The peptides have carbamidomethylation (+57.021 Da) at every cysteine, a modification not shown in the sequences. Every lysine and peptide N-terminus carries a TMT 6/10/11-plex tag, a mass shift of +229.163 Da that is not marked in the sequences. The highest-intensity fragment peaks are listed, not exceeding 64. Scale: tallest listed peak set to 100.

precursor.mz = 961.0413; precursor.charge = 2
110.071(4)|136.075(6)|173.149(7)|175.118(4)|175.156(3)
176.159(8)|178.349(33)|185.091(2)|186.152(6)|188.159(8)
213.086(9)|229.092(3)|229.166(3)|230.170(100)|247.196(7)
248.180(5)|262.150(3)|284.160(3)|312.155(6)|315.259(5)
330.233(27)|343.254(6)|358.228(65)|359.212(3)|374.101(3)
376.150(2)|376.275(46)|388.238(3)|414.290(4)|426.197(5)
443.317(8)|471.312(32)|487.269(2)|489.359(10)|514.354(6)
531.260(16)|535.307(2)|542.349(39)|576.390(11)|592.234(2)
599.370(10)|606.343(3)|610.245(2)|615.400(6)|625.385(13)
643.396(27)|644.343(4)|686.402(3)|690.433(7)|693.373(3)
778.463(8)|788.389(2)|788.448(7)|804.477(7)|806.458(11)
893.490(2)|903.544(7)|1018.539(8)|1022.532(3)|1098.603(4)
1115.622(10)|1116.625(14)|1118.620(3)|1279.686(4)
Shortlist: {"QLATYPDVNNSIK": "99%"}
Modified residues: only the fixed ones
Elemental formula: C80[13C]8H143N19[15N]2O26
Bond coverage: 11 of 12
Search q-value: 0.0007
Neutral mass: 1920.068 Da
Specificity: one end was not made by the enzyme
Stretches of unproven order: P6-D7
Assignments: [(136.075, "imm. Y"), (185.091, "int(PD-CO)"), (213.086, "int(PD)"), (229.092, "int(NN)"), (230.170, "tag ion"), (312.155, "int(PDV)"), (330.233, "a1"), (358.228, "b1"), (376.150, "int(YPD)"), (376.275, "y1"), (426.197, "int(PDVN)"), (443.317, "a2"), (471.312, "b2"), (489.359, "y2"), (514.354, "a3"), (542.349, "b3"), (576.390, "y3"), (615.400, "a4"), (625.385, "b4-H2O"), (643.396, "b4"), (690.433, "y4"), (778.463, "a5"), (788.448, "b5-H2O"), (804.477, "y5"), (806.458, "b5"), (903.544, "y6"), (1018.539, "b7"), (1098.603, "y8-NH3"), (1115.622, "y8")]

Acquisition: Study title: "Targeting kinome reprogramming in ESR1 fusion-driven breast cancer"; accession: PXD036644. Species in the dataset: Homo sapiens and Mus musculus. Sample conditions: material: patient-derived xenograft tumor; clinical group: ER-positive breast cancer; fraction: 05. Cleaved with trypsin. The spectra come from LTQ Orbitrap, and fragmentation was by HCD.